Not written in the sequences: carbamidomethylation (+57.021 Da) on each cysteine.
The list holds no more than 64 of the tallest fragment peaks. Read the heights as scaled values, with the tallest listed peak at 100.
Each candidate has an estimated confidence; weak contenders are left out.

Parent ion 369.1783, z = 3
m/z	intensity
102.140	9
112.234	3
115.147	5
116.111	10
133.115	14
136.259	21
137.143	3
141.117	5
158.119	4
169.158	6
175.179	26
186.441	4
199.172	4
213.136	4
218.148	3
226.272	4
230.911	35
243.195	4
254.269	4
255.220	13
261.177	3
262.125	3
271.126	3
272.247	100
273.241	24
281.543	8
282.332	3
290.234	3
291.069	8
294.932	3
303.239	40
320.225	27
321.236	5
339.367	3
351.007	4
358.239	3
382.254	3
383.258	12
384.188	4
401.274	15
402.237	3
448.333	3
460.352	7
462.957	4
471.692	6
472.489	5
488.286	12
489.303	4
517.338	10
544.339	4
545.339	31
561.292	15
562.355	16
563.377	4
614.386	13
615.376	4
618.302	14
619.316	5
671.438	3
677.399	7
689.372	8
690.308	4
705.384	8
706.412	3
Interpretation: YRPAGCEPR
P(correct): 60%
Other contenders: something else (40%)
Interpreted peaks:
384.188	y3-NH3

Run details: Sample details: run type: standard. Fragmentation technique: HCD. Sample: chemically synthesised peptides.